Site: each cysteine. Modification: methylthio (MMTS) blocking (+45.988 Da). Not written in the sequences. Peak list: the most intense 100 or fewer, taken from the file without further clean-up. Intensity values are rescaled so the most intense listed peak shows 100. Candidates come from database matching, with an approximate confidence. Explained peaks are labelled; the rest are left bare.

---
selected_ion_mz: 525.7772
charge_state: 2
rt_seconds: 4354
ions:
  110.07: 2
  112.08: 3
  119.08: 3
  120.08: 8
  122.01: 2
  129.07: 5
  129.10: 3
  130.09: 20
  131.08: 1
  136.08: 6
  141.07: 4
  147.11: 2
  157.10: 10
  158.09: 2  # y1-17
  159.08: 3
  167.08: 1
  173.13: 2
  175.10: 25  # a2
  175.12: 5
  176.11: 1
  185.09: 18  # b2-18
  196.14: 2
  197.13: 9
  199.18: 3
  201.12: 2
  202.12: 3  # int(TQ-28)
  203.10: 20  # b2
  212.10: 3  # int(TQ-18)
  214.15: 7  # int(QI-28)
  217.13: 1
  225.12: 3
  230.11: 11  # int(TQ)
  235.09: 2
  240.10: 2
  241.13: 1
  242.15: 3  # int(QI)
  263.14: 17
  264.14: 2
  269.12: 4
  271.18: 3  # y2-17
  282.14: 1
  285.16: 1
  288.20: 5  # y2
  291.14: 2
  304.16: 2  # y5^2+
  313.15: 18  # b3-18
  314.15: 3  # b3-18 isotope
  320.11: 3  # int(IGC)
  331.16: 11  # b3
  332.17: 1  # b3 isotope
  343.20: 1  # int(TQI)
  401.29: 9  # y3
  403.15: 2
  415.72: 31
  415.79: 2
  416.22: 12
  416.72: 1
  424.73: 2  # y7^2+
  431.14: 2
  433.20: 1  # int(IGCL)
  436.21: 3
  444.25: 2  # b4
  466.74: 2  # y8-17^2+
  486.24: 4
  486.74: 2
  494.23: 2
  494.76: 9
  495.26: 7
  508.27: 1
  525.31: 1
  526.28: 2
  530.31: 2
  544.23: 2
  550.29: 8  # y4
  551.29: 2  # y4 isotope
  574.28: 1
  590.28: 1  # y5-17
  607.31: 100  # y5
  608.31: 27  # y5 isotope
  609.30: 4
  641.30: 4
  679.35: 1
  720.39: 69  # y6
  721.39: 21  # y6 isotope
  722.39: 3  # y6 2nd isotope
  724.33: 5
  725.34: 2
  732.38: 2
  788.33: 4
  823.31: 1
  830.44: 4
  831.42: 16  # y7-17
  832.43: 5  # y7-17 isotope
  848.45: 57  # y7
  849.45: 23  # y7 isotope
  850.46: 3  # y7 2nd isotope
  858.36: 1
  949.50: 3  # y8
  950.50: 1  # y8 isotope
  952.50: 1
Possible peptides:
#1 TTQIGCLLR [99%]
Modified residues: only the fixed ones
Elemental formula: C43H79N13O13S2
Precursor error: +3.5 ppm
Intensity explained: 66%
Bond coverage: 7 of 8
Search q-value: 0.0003
Organism: Rattus norvegicus
Observed mass: 1049.540 Da
Residues whose order the peaks leave open: L8-R9

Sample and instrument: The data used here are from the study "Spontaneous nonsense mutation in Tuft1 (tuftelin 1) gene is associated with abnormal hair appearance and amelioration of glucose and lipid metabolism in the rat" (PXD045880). Sample from Rattus norvegicus. Recorded for this sample: strain: BXH6 recombinant inbred; material: liver; genotype: Tuft1 nonsense mutant. Proteolysis was carried out with trypsin. Acquisition: HCD on Orbitrap Exploris 480.